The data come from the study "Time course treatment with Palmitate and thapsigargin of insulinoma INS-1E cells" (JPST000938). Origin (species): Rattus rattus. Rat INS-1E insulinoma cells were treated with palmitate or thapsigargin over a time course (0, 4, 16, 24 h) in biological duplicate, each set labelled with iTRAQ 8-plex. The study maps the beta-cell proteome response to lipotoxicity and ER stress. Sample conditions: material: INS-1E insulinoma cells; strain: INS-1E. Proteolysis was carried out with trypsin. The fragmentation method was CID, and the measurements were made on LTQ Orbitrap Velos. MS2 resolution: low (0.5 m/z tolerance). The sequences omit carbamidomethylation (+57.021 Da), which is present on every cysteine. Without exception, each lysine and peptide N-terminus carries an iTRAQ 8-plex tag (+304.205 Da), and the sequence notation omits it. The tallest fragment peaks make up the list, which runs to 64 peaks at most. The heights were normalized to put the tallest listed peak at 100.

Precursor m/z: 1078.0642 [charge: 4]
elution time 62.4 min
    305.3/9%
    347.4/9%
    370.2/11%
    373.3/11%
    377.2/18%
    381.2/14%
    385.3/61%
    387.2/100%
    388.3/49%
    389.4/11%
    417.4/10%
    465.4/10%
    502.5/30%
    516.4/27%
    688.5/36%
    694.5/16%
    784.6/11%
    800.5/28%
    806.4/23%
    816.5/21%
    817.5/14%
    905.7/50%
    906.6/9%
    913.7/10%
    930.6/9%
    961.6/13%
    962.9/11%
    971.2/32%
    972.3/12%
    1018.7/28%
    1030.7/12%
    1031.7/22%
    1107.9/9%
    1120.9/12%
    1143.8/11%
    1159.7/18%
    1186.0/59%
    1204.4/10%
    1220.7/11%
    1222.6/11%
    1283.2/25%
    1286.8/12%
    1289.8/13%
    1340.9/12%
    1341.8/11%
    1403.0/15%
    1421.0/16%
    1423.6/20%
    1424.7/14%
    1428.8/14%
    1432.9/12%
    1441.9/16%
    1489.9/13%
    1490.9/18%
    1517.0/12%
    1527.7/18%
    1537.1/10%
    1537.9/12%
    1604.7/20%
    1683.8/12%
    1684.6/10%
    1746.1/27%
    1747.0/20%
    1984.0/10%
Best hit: CVLEVISDSLSKPSPM(ox)PVSPECLETLQGDERVL
Confidence: 0.65
Lower-ranked matches: CVLEVISDSLSKP(ox)SPMPVSPECLETLQGDERVL (prob. 0.10); CVLEVISDSLSKPSP(ox)MPVSPECLETLQGDERVL (prob. 0.10); CVLEVISDSLSKPSPMP(ox)VSPECLETLQGDERVL (prob. 0.05)
Protein match: Chromogranin-A (Chga, P10354) | Residues: 35-67 | Observed mass: 4308.228 Da
Annotated peaks for the first candidate:
387.2  y3
516.4  y4
688.5  y6
816.5  y7
1030.7  y9
1159.7  y10
1432.9  y12
1746.1  y15
1186.0  y21(2+)
465.4  b1
806.4  b4
905.7  b5
1018.7  b6
1220.7  b8
1421.0  b10
1289.8  b9-H2O
1489.9  b11-H2O
817.5  y7 isotope
906.6  b5 isotope
1747.0  y15 isotope